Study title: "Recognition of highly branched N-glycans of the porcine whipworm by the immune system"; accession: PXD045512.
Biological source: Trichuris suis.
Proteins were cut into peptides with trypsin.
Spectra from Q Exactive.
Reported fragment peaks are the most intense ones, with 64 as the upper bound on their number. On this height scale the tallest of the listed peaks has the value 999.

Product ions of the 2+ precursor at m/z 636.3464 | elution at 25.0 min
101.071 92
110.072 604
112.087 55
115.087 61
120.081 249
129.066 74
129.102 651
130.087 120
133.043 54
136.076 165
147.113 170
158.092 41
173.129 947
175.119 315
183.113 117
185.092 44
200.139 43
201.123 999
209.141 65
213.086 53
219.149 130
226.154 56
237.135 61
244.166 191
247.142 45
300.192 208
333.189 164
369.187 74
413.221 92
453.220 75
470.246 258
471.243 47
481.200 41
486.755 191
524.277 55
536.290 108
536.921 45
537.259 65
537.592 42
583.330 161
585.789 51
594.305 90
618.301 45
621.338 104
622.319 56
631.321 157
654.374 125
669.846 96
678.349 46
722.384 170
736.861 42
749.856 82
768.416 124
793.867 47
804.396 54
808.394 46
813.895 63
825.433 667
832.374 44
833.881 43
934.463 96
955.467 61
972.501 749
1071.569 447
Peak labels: 175.119 is y1, 333.189 is y3, 470.246 is y4, 583.330 is y5, 654.374 is y6, 768.416 is y7, 825.433 is y8, 413.221 is y8^2, 972.501 is y9, 486.755 is y9^2, 1071.569 is y10, 536.290 is y10^2, 201.123 is b2, 300.192 is b3, 158.092 is y1-NH3, 453.220 is y4-NH3, 955.467 is y9-NH3, 183.113 is b2-H2O, 173.129 is a2, 219.149 is VF-CO internal, 247.142 is VF internal, 110.072 is immonium H, 112.087 is immonium R-NH3, 120.081 is immonium F
Call: TVVFGNAIHSAR (99%)
Modified residues: none; Elemental formula: C56H90N18O16; Monoisotopic mass: 1270.6782 Da; Share of listed intensity explained: 66%; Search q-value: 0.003; Protein: Acetyl-CoA C-acetyltransferase (M513_10372, A0A085NEL3); Protein's organism: Trichuris suis; Termini: one end was not made by the enzyme